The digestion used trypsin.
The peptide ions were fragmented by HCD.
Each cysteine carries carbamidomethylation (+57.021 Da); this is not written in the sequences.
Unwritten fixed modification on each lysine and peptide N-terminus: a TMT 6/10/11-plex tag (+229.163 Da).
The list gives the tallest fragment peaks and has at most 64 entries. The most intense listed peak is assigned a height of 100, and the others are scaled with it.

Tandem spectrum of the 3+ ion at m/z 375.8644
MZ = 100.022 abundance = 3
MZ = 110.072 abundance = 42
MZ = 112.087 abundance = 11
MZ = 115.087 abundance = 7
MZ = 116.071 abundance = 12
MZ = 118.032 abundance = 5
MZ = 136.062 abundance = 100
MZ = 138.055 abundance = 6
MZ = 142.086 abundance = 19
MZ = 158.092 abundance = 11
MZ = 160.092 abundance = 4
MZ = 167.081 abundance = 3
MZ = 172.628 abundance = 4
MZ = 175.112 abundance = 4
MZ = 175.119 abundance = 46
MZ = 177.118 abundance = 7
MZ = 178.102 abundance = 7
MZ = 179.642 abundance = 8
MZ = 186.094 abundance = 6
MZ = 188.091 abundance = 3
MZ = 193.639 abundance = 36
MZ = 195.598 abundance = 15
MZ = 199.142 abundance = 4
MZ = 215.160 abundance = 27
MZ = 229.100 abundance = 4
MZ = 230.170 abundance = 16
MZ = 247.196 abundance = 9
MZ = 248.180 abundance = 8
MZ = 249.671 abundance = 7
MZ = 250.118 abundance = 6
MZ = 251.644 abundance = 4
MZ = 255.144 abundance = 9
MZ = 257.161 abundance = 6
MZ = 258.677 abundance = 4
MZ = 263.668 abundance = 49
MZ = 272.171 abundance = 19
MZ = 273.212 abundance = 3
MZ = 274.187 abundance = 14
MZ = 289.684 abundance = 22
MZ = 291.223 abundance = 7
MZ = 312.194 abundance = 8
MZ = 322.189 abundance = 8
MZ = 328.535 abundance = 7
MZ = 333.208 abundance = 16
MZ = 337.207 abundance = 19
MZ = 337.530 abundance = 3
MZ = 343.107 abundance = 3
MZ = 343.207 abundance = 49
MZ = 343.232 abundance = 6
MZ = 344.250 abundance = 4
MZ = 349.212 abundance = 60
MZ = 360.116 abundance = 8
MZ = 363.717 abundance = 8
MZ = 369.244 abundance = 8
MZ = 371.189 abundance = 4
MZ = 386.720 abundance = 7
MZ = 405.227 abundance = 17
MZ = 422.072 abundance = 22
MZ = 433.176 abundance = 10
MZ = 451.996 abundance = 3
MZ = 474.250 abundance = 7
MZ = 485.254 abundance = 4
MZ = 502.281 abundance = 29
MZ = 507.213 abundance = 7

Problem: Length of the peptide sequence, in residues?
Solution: Residues: 7.

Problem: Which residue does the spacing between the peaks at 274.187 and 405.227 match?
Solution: Observed difference: 131.040. Matching residue: methionine (M). Residue mass: 131.040.

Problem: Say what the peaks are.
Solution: 175.119 y1 +R; 274.187 y2 +V; 405.227 y3 +M; 502.281 y4 +P; 251.644 y4 2+; 193.639 b1 2+ +R; 158.092 y1-NH3; 257.161 y2-NH3; 485.254 y4-NH3; 263.668 b3-H3PO4 2+; 312.194 b4-H3PO4 2+; 343.207 precursor-H3PO4 3+; 112.087 Imm-R-NH3; 230.170 whole tag

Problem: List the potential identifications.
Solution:
1. RAS[Phospho]PMVR (confidence 0.99)

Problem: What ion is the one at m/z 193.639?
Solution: mz=193.639; ion=b1 2+; description=the first residue (R), charge 2+

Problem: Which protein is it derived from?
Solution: [F-actin]-monooxygenase MICAL3 (Mical3, Q8CJ19), residues 1767 to 1773.